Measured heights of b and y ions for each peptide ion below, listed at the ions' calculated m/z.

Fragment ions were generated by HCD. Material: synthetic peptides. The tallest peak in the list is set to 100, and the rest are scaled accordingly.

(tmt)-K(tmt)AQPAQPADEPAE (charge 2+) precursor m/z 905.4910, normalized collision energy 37
mz 148.060 intens 8 = y1+; mz 219.098 intens 36 = y2+; mz 316.150 intens 100 = y3+; mz 445.193 intens 2 = y4+; mz 541.840 intens 72 = b6++;
mz 587.428 intens 21 = b1+; mz 590.366 intens 2 = b7++; mz 625.885 intens 5 = b8++; mz 658.465 intens 15 = b2+; mz 683.398 intens 21 = b9++;
mz 728.310 intens 7 = y7+; mz 747.919 intens 7 = b10++; mz 786.524 intens 35 = b3+; mz 883.577 intens 1 = b4+; mz 954.614 intens 13 = b5+;
mz 1082.672 intens 25 = b6+; mz 1365.789 intens 3 = b9+

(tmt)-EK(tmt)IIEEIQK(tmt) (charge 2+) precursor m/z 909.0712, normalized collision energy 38
mz 359.213 intens 17 = b1+; mz 376.276 intens 100 = y1+; mz 504.334 intens 30 = y2+; mz 600.866 intens 20 = b6++; mz 617.418 intens 28 = y3+;
mz 716.471 intens 66 = b2+; mz 729.968 intens 10 = y8++; mz 746.461 intens 16 = y4+; mz 829.555 intens 54 = b3+; mz 875.504 intens 15 = y5+;
mz 942.639 intens 32 = b4+; mz 988.588 intens 18 = y6+; mz 1071.681 intens 30 = b5+; mz 1101.672 intens 15 = y7+; mz 1200.724 intens 51 = b6+;
mz 1313.808 intens 15 = b7+; mz 1441.867 intens 17 = b8+

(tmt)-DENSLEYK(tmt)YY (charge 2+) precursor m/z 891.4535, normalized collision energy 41
mz 345.197 intens 80 = b1+; mz 474.240 intens 44 = b2+; mz 588.283 intens 59 = b3+; mz 675.315 intens 89 = b4+; mz 702.402 intens 33 = y3+;
mz 719.385 intens 14 = b8++; mz 788.399 intens 52 = b5+; mz 800.917 intens 2 = b9++; mz 865.466 intens 25 = y4+; mz 917.441 intens 100 = b6+;
mz 994.508 intens 12 = y5+; mz 1080.505 intens 26 = b7+; mz 1107.592 intens 5 = y6+; mz 1194.624 intens 5 = y7+; mz 1308.667 intens 3 = y8+;
mz 1437.710 intens 2 = y9+

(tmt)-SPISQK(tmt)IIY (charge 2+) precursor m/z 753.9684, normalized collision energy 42
mz 295.165 intens 2 = y2+; mz 317.202 intens 100 = b1+; mz 414.255 intens 6 = b2+; mz 447.287 intens 9 = y5++; mz 527.339 intens 37 = b3+;
mz 550.347 intens 92 = b6++; mz 606.889 intens 39 = b7++; mz 614.371 intens 29 = b4+; mz 663.431 intens 12 = b8++; mz 742.430 intens 38 = b5+;
mz 765.507 intens 21 = y4+; mz 893.566 intens 13 = y5+; mz 980.598 intens 33 = y6+; mz 1093.682 intens 6 = y7+; mz 1190.735 intens 31 = y8+

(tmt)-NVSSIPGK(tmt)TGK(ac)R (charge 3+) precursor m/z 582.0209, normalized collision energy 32
mz 175.119 intens 56 = y1+; mz 344.213 intens 36 = b1+; mz 345.224 intens 6 = y2+; mz 402.246 intens 6 = y3+; mz 430.779 intens 4 = y5++;
mz 443.282 intens 23 = b2+; mz 503.294 intens 10 = y4+; mz 507.816 intens 100 = y7++; mz 530.314 intens 13 = b3+; mz 564.359 intens 13 = y8++;
mz 607.875 intens 14 = y9++; mz 617.346 intens 73 = b4+; mz 621.385 intens 20 = b8++; mz 651.391 intens 41 = y10++; mz 671.908 intens 10 = b9++;
mz 700.419 intens 9 = b10++; mz 700.925 intens 34 = y11++; mz 730.430 intens 34 = b5+; mz 785.472 intens 37 = b11++; mz 1014.626 intens 26 = y7+

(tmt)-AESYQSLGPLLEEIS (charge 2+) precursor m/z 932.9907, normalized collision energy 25
mz 106.050 intens 2 = y1+; mz 219.134 intens 6 = y2+; mz 301.207 intens 3 = b1+; mz 348.177 intens 4 = y3+; mz 430.250 intens 4 = b2+;
mz 477.219 intens 6 = y4+; mz 517.282 intens 3 = b3+; mz 590.303 intens 4 = y5+; mz 680.345 intens 10 = b4+; mz 800.440 intens 10 = y7+;
mz 808.404 intens 49 = b5+; mz 857.461 intens 19 = y8+; mz 895.436 intens 23 = b6+; mz 1008.520 intens 100 = b7+; mz 1057.578 intens 4 = y10+;
mz 1065.541 intens 58 = b8+; mz 1275.678 intens 28 = b10+; mz 1388.762 intens 15 = b11+; mz 1517.805 intens 4 = b12+; mz 1646.848 intens 3 = b13+

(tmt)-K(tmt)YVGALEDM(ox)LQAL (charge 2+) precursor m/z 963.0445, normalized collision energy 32
mz 132.102 intens 6 = y1+; mz 203.139 intens 2 = y2+; mz 331.198 intens 4 = y3+; mz 545.855 intens 11 = b6++; mz 587.428 intens 8 = b1+;
mz 610.376 intens 15 = b7++; mz 667.890 intens 100 = b8++; mz 741.407 intens 72 = b9++; mz 750.491 intens 6 = b2+; mz 797.949 intens 30 = b10++;
mz 849.560 intens 8 = b3+; mz 861.979 intens 33 = b11++; mz 897.497 intens 11 = b12++; mz 906.581 intens 4 = b4+; mz 977.618 intens 7 = b5+;
mz 1090.703 intens 5 = b6+; mz 1219.745 intens 6 = b7+; mz 1334.772 intens 7 = b8+; mz 1481.807 intens 2 = b9+; mz 1594.891 intens 2 = b10+

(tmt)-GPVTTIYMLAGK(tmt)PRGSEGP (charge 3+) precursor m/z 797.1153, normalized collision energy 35
mz 116.071 intens 13 = y1+; mz 173.092 intens 16 = y2+; mz 287.192 intens 39 = b1+; mz 483.313 intens 13 = b3+; mz 557.314 intens 34 = y9++;
mz 584.361 intens 22 = b4+; mz 592.833 intens 21 = y10++; mz 649.375 intens 16 = y11++; mz 685.408 intens 71 = b5+; mz 699.342 intens 63 = y7+;
mz 714.895 intens 22 = y12++; mz 796.427 intens 38 = y13++; mz 798.492 intens 100 = b6+; mz 846.002 intens 54 = b12++; mz 903.493 intens 17 = y15++;
mz 954.017 intens 22 = y16++; mz 961.556 intens 50 = b7+; mz 1052.077 intens 22 = y18++; mz 1092.596 intens 26 = b8+; mz 1113.621 intens 51 = y9+;
mz 1184.658 intens 61 = y10+; mz 1297.743 intens 25 = y11+; mz 1428.783 intens 18 = y12+; mz 1591.846 intens 17 = y13+